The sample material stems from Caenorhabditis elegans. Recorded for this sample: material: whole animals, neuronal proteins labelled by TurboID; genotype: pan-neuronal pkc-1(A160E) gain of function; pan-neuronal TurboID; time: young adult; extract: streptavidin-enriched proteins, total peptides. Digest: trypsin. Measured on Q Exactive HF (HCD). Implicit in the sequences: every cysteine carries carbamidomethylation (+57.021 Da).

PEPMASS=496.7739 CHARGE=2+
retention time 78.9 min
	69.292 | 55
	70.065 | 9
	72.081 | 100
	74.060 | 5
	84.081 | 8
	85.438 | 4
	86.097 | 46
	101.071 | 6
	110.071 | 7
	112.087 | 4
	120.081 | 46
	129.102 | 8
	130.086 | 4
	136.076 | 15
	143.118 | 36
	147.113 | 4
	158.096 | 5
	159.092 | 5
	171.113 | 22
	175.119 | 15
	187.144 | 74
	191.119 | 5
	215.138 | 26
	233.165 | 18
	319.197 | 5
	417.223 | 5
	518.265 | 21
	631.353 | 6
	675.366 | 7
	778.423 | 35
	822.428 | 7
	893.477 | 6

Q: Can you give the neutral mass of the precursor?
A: 991.533 Da, found by subtracting 1.00728 from the m/z and multiplying the difference by 2.

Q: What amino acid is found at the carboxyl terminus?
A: That is lysine (K).

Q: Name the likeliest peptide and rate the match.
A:
#1 VAFNEITAK (prob. 99%)

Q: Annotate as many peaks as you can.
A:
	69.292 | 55 n/a
	70.065 | 9 n/a
	72.081 | 100 Imm-V
	74.060 | 5 Imm-T
	84.081 | 8 Imm-K-NH3
	85.438 | 4 n/a
	86.097 | 46 Imm-L/I
	101.071 | 6 n/a
	110.071 | 7 n/a
	112.087 | 4 n/a
	120.081 | 46 Imm-F
	129.102 | 8 y1-H2O
	130.086 | 4 y1-NH3
	136.076 | 15 n/a
	143.118 | 36 a2
	147.113 | 4 y1
	158.096 | 5 n/a
	159.092 | 5 n/a
	171.113 | 22 b2
	175.119 | 15 n/a
	187.144 | 74 internal IT-CO
	191.119 | 5 n/a
	215.138 | 26 internal IT
	233.165 | 18 n/a
	319.197 | 5 y3
	417.223 | 5 n/a
	518.265 | 21 n/a
	631.353 | 6 n/a
	675.366 | 7 y6
	778.423 | 35 n/a
	822.428 | 7 y7
	893.477 | 6 y8